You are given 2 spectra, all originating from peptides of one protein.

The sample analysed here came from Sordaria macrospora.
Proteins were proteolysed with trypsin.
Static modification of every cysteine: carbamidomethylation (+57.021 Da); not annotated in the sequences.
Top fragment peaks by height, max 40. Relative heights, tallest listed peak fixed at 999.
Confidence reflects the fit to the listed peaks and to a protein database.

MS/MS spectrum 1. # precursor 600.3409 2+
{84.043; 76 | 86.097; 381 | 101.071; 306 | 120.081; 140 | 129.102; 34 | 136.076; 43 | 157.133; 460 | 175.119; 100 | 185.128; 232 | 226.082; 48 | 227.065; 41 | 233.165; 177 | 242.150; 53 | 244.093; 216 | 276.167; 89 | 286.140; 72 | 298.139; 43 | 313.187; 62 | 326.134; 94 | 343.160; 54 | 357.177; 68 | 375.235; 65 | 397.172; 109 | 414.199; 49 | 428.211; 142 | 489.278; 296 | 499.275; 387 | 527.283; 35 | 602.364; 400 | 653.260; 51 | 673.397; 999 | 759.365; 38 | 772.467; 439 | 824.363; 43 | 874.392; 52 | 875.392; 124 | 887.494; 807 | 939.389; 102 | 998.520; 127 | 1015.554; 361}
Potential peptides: {"ALQDVALNVTR": "confident, 99%"}
Marked peaks: 84.043 is Q-17 immonium, 86.097 is L/I immonium, 101.071 is Q immonium, 157.133 is a2, 175.119 is y1, 185.128 is b2, 242.150 is int LQ, 244.093 is int QD, 276.167 is y2, 286.140 is int DVA, 313.187 is b3, 343.160 is int QDV, 357.177 is int LQD, 375.235 is y3, 414.199 is int QDVA, 428.211 is b4, 489.278 is y4, 499.275 is y9-18(2+), 527.283 is b5, 602.364 is y5, 673.397 is y6, 772.467 is y7, 887.494 is y8, 998.520 is y9-17, 1015.554 is y9

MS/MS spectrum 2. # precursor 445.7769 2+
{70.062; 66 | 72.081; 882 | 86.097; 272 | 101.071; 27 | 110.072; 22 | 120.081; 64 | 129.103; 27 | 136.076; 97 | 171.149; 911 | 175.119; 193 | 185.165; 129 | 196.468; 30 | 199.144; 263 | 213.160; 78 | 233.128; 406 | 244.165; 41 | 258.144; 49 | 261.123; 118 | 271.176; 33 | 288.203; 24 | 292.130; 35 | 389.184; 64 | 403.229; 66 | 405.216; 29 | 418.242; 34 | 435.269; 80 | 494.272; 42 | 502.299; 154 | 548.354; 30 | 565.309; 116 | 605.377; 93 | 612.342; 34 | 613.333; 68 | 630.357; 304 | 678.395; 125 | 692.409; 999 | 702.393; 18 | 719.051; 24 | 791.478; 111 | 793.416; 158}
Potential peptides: {"VVSGLFLR": "confident, 99%"}
Marked peaks: 72.081 is V immonium, 86.097 is L/I immonium, 120.081 is F immonium, 171.149 is a2, 175.119 is y1, 199.144 is b2, 258.144 is int SGL, 271.176 is y2-17, 288.203 is y2, 405.216 is int SGLF, 418.242 is y3-17, 435.269 is y3, 548.354 is y4, 605.377 is y5, 692.409 is y6, 791.478 is y7

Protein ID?
Tubulin-specific chaperone D (SMACR_07381, A0A8S8ZPX8).

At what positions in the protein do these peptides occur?
ALQDVALNVTR (592-602), VVSGLFLR (977-984).

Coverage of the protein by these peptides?
19 out of 1259 residues (2%).